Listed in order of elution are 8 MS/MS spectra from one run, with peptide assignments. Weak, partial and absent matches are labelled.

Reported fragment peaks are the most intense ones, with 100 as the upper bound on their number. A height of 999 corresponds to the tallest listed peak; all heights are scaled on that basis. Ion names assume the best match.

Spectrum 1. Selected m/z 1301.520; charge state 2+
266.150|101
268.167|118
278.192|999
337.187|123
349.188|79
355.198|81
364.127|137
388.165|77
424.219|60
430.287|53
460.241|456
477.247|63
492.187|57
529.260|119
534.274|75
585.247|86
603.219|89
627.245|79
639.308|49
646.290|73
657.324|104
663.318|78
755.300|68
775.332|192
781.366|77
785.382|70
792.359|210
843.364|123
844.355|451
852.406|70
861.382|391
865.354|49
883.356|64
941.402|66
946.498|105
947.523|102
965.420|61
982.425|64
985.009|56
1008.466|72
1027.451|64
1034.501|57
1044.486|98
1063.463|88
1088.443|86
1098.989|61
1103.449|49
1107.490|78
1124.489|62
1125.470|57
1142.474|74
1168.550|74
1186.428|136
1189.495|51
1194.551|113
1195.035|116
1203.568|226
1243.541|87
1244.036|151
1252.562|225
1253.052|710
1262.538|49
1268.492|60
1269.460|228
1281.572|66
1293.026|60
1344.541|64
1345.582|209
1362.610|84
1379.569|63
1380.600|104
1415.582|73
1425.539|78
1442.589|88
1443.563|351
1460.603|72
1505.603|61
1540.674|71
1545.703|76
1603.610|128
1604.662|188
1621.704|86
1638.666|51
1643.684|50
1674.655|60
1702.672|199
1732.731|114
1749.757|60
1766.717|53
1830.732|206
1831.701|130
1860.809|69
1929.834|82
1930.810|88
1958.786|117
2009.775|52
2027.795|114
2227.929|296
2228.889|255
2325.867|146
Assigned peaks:
- y5, 460.241
- y6, 627.245
- y7, 755.300
- y8, 883.356
- y9, 982.425
- y10, 1142.474
- y15, 1643.684
- b5, 534.274
- b6, 663.318
- b7, 792.359
- b13, 1460.603
- y6-H3PO4, 529.260
- y7-H3PO4, 657.324
- y8-H3PO4, 785.382
- y8-H2O, 865.354
- y10-H3PO4, 1044.486
- y15-H3PO4, 1545.703
- y20-H3PO4²⁺, 1124.489
- b6-NH3, 646.290
- b7-NH3, 775.332
- b8-H3PO4, 861.382
- b10-NH3, 1186.428
- b13-H3PO4, 1362.610
- b13-H2O, 1442.589
- b13-NH3, 1443.563
- b14-NH3, 1603.610
- b15-H3PO4, 1621.704
- b15-NH3, 1702.672
- b16-H3PO4, 1749.757
- b16-NH3, 1830.732
- b17-NH3, 1958.786
- p-NH3²⁺, 1293.026
- int(PVA), 268.167
- int(PVAS), 355.198
- int(S(+79.97)PV), 364.127
- int(C(+57.02)VQ), 388.165
- int(QS(+79.97)PV), 492.187
Putative peptide: QGADR(+6.02)EES(+79.97)PM(+15.99)TGVC(+57.02)VQQS(+79.97)PVASS (firm)

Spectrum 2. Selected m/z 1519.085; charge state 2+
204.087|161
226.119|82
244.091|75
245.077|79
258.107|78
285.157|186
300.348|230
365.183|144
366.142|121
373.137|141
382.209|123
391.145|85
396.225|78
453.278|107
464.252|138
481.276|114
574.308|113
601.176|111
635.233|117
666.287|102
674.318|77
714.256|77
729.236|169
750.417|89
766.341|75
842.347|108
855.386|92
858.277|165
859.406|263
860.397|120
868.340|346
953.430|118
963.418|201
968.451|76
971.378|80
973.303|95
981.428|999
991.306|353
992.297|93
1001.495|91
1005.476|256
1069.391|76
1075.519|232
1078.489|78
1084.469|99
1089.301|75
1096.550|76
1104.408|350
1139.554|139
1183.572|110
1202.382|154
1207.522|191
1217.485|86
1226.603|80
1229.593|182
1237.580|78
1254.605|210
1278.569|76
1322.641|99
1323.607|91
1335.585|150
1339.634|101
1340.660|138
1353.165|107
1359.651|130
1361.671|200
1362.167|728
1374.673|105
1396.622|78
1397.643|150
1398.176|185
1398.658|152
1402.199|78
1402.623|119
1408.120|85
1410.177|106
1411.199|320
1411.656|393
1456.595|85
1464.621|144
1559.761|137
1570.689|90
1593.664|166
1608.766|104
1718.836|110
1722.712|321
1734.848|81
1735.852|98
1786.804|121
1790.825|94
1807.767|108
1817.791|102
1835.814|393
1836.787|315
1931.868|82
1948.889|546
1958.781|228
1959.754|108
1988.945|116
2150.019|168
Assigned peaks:
- y3, 391.145
- y9, 1089.301
- y10, 1202.382
- b7, 666.287
- b9, 868.340
- b10, 981.428
- b11, 1078.489
- b12, 1207.522
- b13, 1335.585
- b14, 1464.621
- b15, 1593.664
- b16, 1722.712
- b17, 1835.814
- b18, 1948.889
- y2-H2O, 245.077
- y3-H2O, 373.137
- y9-H3PO4, 991.306
- y10-H3PO4, 1104.408
- y11-H3PO4, 1217.485
- y17-H3PO4, 1958.781
- b10-H2O, 963.418
- b17-H2O, 1817.791
- b18-NH3, 1931.868
- a10, 953.430
Putative peptide: GSAPHSESDLPEQEEEILGS(+79.97)DDDEQED (good)

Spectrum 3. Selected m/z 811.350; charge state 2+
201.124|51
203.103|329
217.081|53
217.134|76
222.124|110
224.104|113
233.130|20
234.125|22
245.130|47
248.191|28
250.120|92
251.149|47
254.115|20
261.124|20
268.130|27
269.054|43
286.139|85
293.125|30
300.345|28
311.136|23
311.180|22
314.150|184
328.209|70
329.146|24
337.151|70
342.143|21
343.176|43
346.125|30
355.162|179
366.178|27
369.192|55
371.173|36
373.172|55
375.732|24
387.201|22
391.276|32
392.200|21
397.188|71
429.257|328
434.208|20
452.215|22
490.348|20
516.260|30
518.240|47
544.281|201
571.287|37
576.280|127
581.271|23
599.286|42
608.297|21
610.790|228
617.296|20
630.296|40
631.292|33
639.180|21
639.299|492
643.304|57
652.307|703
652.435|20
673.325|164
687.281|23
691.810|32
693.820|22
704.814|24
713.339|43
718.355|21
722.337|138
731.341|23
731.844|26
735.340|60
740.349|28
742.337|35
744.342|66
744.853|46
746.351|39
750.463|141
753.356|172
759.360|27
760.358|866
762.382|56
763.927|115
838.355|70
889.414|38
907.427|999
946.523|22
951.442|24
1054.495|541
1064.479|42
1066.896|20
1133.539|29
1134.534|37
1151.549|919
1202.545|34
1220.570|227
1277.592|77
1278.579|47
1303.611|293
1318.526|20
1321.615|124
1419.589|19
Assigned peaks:
- y2, 328.209
- y3, 429.257
- y4, 544.281
- y5, 673.325
- y6, 760.358
- y7, 907.427
- y8, 1054.495
- y9, 1151.549
- y9²⁺, 576.280
- y11, 1419.589
- b2, 203.103
- y2-NH3, 311.180
- y7-H2O, 889.414
- y9-H2O, 1133.539
- y10-H3PO4, 1220.570
- y10-H3PO4²⁺, 610.790
- y11-H3PO4, 1321.615
- b3-H2O, 286.139
- b4-H3PO4, 373.172
- b6-H3PO4, 617.296
- int(SE), 217.081
- int(PF-CO), 217.134
- int(PF), 245.130
- int(TS(+79.97)), 269.054
- int(EDT), 346.125
- int(PFF), 392.200
- y9-H2O+i, 1134.534
Putative peptide: TTTS(+79.97)PFFSEDTFR(+6.02) (firm)

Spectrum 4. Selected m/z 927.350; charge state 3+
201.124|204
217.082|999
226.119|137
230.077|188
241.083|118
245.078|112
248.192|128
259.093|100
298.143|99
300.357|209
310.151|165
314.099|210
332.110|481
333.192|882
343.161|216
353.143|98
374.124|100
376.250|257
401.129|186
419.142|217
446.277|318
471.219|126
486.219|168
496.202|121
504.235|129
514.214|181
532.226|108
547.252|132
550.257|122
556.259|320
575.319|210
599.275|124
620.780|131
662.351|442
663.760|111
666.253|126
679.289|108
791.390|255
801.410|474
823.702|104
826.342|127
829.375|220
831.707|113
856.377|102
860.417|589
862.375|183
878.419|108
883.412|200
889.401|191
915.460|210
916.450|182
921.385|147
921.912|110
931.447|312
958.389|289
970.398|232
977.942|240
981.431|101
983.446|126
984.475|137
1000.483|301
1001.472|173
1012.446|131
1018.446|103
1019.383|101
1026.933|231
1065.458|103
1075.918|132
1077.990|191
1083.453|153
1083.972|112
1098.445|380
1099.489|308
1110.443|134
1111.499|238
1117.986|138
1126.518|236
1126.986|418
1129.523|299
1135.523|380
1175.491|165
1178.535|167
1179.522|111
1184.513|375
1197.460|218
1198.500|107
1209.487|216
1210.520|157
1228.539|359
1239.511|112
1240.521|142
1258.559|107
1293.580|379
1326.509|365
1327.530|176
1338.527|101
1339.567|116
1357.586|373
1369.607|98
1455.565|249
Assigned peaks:
- y2, 333.192
- y3, 446.277
- y4, 575.319
- y5, 662.351
- y6, 791.390
- y7, 958.389
- b2, 217.082
- b3, 332.110
- b4, 419.142
- b5, 532.226
- b7, 801.410
- b8, 915.460
- b11, 1326.509
- b11²⁺, 663.760
- b12, 1455.565
- y7-H3PO4, 860.417
- y8-H3PO4, 931.447
- y9-H3PO4, 1098.445
- y16-H3PO4²⁺, 1019.383
- y17-H3PO4²⁺, 1075.918
- b3-H2O, 314.099
- b4-H2O, 401.129
- b5-H2O, 514.214
- b9-H3PO4, 984.475
- b10-H3PO4²⁺, 550.257
- b11-H3PO4, 1228.539
- b12-H3PO4, 1357.586
- int(SL), 201.124
- int(EE-H2O), 241.083
- int(ED), 245.078
- int(EE), 259.093
Putative peptide: SEDSLLRNS(+79.97)DEEES(+79.97)AS(+79.97)ESELWK (firm)

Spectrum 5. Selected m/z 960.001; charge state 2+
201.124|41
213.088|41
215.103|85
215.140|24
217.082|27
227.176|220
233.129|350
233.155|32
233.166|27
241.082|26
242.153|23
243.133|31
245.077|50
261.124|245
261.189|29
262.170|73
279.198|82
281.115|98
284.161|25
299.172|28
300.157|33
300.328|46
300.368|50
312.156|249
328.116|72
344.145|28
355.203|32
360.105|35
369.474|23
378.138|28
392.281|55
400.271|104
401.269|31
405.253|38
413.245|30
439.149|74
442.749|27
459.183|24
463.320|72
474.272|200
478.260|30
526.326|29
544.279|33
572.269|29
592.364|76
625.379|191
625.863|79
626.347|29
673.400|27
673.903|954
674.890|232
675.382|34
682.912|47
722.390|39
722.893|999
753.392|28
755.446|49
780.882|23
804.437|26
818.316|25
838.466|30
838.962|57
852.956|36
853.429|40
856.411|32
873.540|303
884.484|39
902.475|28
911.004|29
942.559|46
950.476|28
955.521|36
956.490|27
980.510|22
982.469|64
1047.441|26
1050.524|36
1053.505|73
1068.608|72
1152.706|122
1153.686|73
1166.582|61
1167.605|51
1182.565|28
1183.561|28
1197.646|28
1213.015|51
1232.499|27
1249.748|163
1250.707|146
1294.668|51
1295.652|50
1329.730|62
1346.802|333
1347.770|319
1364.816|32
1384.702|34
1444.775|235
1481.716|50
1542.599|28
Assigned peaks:
- y2, 279.198
- y3, 392.281
- y4, 463.320
- y5, 592.364
- y8, 873.540
- y13, 1444.775
- y13²⁺, 722.893
- y14²⁺, 804.437
- y15²⁺, 852.956
- y16²⁺, 902.475
- b2, 215.103
- b3, 312.156
- b5, 572.269
- y2-H2O, 261.189
- y2-NH3, 262.170
- y9-H3PO4, 942.559
- y11-H3PO4, 1152.706
- y12-H3PO4, 1249.748
- y12-H2O, 1329.730
- y12-H3PO4²⁺, 625.379
- y13-H3PO4, 1346.802
- y13-H3PO4²⁺, 673.903
- y14-H3PO4²⁺, 755.446
- a3, 284.161
- a5, 544.279
- p-H3PO4²⁺, 911.004
- int(IE-CO), 215.140
- int(PY-CO), 233.129
- int(IQ), 242.153
- int(IE), 243.133
- int(PY), 261.124
- int(PPPL), 405.253
Putative peptide: DVPYPPPLS(+79.97)PAIEAIQK(+4.03) (firm)

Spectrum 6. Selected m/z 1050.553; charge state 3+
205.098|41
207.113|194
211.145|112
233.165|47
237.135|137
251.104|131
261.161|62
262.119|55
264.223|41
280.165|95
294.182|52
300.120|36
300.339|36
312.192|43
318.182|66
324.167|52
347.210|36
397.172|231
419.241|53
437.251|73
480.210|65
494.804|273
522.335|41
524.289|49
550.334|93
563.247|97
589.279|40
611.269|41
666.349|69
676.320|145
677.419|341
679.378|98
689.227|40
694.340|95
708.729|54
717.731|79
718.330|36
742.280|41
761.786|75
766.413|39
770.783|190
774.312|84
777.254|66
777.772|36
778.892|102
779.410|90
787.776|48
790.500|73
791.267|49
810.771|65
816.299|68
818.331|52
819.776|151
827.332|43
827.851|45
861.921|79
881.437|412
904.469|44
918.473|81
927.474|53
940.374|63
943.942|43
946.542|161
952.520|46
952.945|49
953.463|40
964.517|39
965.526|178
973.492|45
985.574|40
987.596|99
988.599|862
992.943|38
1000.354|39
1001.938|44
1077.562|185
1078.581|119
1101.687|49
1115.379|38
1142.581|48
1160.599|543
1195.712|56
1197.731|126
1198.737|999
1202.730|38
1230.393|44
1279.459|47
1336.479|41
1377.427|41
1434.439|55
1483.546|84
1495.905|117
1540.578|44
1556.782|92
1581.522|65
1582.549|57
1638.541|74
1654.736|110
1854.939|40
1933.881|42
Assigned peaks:
- y7, 677.419
- y8, 790.500
- y10, 988.599
- y10²⁺, 494.804
- y11, 1101.687
- y12, 1198.737
- y15, 1495.905
- y19²⁺, 946.542
- b2, 237.135
- b3, 324.167
- b4, 437.251
- b5, 550.334
- b6, 679.378
- b7, 766.413
- b8, 881.437
- b10, 1077.562
- b15, 1654.736
- b4-H2O, 419.241
- b11-H3PO4, 1160.599
- b15-H3PO4²⁺, 778.892
- b18-H2O, 1933.881
- b18-H3PO4²⁺, 927.474
- int(IP), 211.145
- int(IPT-H2O), 294.182
- int(SDP), 300.120
- int(IPT), 312.192
- int(PPSD), 397.172
Putative peptide: VHSIIESDPVT(+79.97)PPSDPSIPIPTLPSVTAAK(+4.03) (firm)

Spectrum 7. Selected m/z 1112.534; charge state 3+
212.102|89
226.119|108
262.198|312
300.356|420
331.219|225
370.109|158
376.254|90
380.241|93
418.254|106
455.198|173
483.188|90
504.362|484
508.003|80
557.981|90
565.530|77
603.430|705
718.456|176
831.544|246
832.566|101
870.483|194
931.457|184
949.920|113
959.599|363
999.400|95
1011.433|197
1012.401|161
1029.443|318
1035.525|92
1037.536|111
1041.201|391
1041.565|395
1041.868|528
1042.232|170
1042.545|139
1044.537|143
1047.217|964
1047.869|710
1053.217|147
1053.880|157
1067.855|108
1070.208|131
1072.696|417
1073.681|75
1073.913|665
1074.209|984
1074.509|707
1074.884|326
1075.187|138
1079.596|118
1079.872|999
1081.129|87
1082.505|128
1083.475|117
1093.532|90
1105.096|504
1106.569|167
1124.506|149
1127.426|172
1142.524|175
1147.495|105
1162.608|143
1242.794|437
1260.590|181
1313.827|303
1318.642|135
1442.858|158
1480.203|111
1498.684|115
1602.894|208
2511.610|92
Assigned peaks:
- y4, 504.362
- y5, 603.430
- y6, 718.456
- y7, 831.544
- y8, 959.599
- y9, 1072.696
- y11, 1242.794
- y12, 1313.827
- y13, 1442.858
- y14, 1602.894
- y15²⁺, 870.483
- y20²⁺, 1105.096
- y21²⁺, 1162.608
- b2, 262.198
- b8, 1012.401
- b9, 1127.426
- b3-H3PO4, 331.219
- b4-H3PO4, 418.254
- b9-H3PO4, 1029.443
- b10-H3PO4, 1142.524
- b20-H3PO4²⁺, 1083.475
- b23-H3PO4²⁺, 1260.590
- p-H3PO4³⁺, 1079.872
Putative peptide: R(+6.02)VS(+79.97)SSS(+79.97)ELDLPSGDHC(+57.02)EAGLLQLDVPLLR(+6.02) (speculative) or R(+6.02)VS(+79.97)SS(+79.97)SELDLPSGDHC(+57.02)EAGLLQLDVPLLR(+6.02) (speculative) or R(+6.02)VSS(+79.97)SS(+79.97)ELDLPSGDHC(+57.02)EAGLLQLDVPLLR(+6.02) (speculative) or R(+6.02)VSSS(+79.97)S(+79.97)ELDLPSGDHC(+57.02)EAGLLQLDVPLLR(+6.02) (speculative)

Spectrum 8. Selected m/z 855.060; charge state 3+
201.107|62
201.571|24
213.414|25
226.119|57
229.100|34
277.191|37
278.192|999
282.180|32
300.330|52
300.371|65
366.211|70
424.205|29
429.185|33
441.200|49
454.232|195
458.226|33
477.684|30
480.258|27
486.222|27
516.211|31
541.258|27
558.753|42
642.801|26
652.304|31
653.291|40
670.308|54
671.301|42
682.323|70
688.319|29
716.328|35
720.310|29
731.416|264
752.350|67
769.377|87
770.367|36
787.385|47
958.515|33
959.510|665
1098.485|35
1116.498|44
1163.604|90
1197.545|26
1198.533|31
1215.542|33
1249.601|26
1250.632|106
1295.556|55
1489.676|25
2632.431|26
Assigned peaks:
- y2, 278.192
- y6, 731.416
- y6²⁺, 366.211
- y8, 959.510
- y8²⁺, 480.258
- y10, 1163.604
- y11, 1250.632
- b4, 458.226
- b6, 688.319
- b7, 787.385
- b4-NH3, 441.200
- b6-H2O, 670.308
- b7-H2O, 769.377
- b10-H3PO4, 1116.498
- int(PM-CO), 201.107
- int(PQ), 226.119
- int(PM), 229.100
- int(PQLD), 454.232
- int(PMPQLD), 682.323
Putative peptide: QTEVETVMS(+79.97)EVSGFPMPQLDPR(+6.02) (good)

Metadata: The sample is from Homo sapiens. Recorded for this sample: strain: Jurkat (CD22BBz CAR clone) co-incubated with NALM6; material: cells; time: 15 min co-incubation; extract: phosphopeptides (TiO2 and Fe-NTA enrichment); fraction: high pH fraction 6. Protein cleavage by trypsin. The instrument in this experiment was Q Exactive HF-X; ions were fragmented by HCD.